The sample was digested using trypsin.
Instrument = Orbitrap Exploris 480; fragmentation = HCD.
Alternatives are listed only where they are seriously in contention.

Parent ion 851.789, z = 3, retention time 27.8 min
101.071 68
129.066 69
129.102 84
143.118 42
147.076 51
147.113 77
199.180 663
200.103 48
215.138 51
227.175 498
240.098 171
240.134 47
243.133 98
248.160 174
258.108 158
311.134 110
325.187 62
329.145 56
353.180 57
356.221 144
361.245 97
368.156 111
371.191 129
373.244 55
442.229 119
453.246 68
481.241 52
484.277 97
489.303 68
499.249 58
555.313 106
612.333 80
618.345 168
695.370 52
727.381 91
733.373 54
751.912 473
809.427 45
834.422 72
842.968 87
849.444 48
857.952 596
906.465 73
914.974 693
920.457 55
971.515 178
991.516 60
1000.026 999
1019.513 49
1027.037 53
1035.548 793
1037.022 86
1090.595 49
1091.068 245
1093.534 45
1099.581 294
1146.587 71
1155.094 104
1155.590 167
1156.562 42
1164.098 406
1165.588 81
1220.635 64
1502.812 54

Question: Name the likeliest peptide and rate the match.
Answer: ILEQAGINPDIRTGQLTDEQLTK
P(correct): 99%

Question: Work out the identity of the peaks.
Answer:
147.11	y1
248.16	y2
361.25	y3
489.30	y4
618.35	y5
733.37	y6
834.42	y7
695.37	y12(2+)
1502.81	y13
751.91	y13(2+)
809.43	y14(2+)
857.95	y15(2+)
914.97	y16(2+)
971.52	y17(2+)
1000.03	y18(2+)
1035.55	y19(2+)
1099.58	y20(2+)
1164.10	y21(2+)
1220.64	y22(2+)
227.18	b2
356.22	b3
484.28	b4
555.31	b5
612.33	b6
129.10	y1-H2O
849.44	y15-NH3(2+)
906.47	y16-NH3(2+)
991.52	y18-NH3(2+)
1027.04	y19-NH3(2+)
1091.07	y20-NH3(2+)
1155.09	y21-H2O(2+)
1155.59	y21-NH3(2+)
199.18	a2
129.07	AG internal
200.10	QA internal
215.14	LT internal
240.10	EQ-H2O internal
243.13	LE internal
258.11	EQ internal
311.13	EQA-H2O internal
325.19	INP internal
329.15	EQA internal
353.18	LEQ-H2O internal
371.19	LEQ internal
442.23	LEQA internal
101.07	imm Q

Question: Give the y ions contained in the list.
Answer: y1, y2, y3, y4, y5, y6, y7, y12, y13, y14, y15, y16, y17, y18, y19, y20, y21 and y22.